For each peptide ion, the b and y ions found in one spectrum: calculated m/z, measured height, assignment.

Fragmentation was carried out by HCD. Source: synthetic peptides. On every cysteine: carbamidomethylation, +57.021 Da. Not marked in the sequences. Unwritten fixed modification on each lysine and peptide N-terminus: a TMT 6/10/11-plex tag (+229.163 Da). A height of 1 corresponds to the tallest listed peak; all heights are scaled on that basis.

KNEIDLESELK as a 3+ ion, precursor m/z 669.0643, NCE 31
294.22/0.01 <b1++>
351.24/0.01 <b2++>
376.28/0.15 <y1>
415.76/0.20 <b3++>
472.30/0.16 <b4++>
489.36/0.16 <y2>
529.82/1.00 <b5++>
586.36/0.22 <b6++>
618.40/0.09 <y3>
650.88/0.57 <b7++>
694.40/0.14 <b8++>
705.43/0.30 <y4>
758.92/0.25 <b9++>
815.46/0.10 <b10++>
830.51/0.01 <b3>
834.48/0.14 <y5>
947.56/0.27 <y6>
1058.62/0.04 <b5>
1062.59/0.09 <y7>
1175.67/0.04 <y8>
1300.75/0.01 <b7>

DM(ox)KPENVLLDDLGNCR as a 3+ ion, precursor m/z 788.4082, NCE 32
175.12/0.12 <y1>
335.15/0.05 <y2>
345.20/0.26 <b1>
425.25/0.11 <b3++>
449.19/0.02 <y3>
492.23/0.03 <b2>
506.21/0.12 <y4>
538.30/0.14 <b5++>
587.80/0.01 <y10++>
595.32/0.31 <b6++>
619.30/1.00 <y5>
644.85/0.33 <b7++>
701.39/0.35 <b8++>
734.33/0.49 <y6>
757.94/0.14 <b9++>
815.45/0.22 <b10++>
849.35/0.27 <y7>
872.96/0.43 <b11++>
929.51/0.05 <b12++>
936.50/0.09 <y14++>
958.02/0.03 <b13++>
962.44/0.34 <y8>
1010.01/0.09 <y15++>
1015.04/0.04 <b14++>
1075.52/0.30 <y9>
1095.05/0.06 <b15++>
1174.59/0.07 <y10>
1288.63/0.10 <y11>
1514.73/0.12 <y13>

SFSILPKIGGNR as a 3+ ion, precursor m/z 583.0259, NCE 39
175.12/0.35 <y1>
289.16/0.01 <y2>
317.20/0.29 <b1>
346.18/0.04 <y3>
403.20/0.21 <y4>
437.28/0.02 <y6++>
464.27/0.25 <b2>
485.80/0.47 <y7++>
516.29/0.16 <y5>
542.35/0.17 <y8++>
551.30/1.00 <b3>
598.89/0.07 <y9++>
616.39/0.26 <b7++>
642.40/0.12 <y10++>
664.39/0.74 <b4>
672.94/0.05 <b8++>
701.45/0.04 <b9++>
715.94/0.13 <y11++>
729.96/0.04 <b10++>
777.47/0.46 <b5>
786.98/0.21 <b11++>
873.55/0.07 <y6>
874.52/0.03 <b6>
970.60/0.79 <y7>
1083.68/0.22 <y8>
1196.77/0.07 <y9>
1283.80/0.08 <y10>

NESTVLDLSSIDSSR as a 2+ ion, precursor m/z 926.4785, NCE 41
175.12/0.56 <y1>
262.15/0.08 <y2>
344.21/0.42 <b1>
349.18/1.00 <y3>
464.21/0.09 <y4>
473.26/0.34 <b2>
560.29/0.26 <b3>
577.29/0.04 <y5>
661.34/0.44 <b4>
664.33/0.06 <y6>
751.36/0.08 <y7>
760.40/0.33 <b5>
864.44/0.54 <y8>
873.49/0.10 <b6>
979.47/0.08 <y9>
988.51/0.46 <b7>
1092.55/0.07 <y10>
1101.60/0.04 <b8>
1188.63/0.02 <b9>
1191.62/0.04 <y11>
1292.67/0.03 <y12>
1379.70/0.05 <y13>
1508.74/0.02 <y14>